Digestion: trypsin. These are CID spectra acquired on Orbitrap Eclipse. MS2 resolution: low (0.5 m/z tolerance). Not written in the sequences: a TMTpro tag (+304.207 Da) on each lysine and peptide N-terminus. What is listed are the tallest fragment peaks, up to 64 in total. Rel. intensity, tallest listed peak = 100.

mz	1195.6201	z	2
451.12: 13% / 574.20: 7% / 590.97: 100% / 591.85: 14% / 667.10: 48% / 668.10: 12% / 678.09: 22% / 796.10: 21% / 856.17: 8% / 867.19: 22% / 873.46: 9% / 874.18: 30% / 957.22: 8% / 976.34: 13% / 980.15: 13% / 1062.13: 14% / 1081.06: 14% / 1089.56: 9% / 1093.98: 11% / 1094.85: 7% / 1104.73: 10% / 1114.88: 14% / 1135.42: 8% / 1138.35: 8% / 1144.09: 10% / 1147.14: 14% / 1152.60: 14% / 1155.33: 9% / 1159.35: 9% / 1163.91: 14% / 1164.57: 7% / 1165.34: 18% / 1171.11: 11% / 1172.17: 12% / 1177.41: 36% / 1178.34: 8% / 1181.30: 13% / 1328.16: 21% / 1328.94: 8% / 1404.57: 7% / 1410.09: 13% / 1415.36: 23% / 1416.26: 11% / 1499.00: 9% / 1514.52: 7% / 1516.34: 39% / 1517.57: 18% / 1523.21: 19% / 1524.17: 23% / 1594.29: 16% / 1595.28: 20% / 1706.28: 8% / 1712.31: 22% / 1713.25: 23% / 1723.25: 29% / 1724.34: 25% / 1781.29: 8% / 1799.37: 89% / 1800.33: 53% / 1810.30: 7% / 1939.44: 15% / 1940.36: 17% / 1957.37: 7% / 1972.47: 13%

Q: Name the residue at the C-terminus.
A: K, lysine.

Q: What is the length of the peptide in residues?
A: The peptide is 17 residues long.

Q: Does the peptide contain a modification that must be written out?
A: The answer is no.

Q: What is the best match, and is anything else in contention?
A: NGDSPVTSFSNLAESEK
Probability correct: 99%
Alternative assignments: none

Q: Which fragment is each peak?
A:
451.12	y1
574.20	b3-NH3
590.97	b3
591.85	b3 13C
667.10	y3
668.10	y3 13C
678.09	b4
796.10	y4
856.17	b6-H2O
867.19	y5
874.18	b6
957.22	b7-H2O
980.15	y6
1062.13	b8
1164.57	y8-NH3
1181.30	y8
1415.36	y10
1416.26	y10 13C
1516.34	y11
1939.44	b16
1940.36	b16 13C

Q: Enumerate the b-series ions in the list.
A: b3, b4, b6, b8 and b16.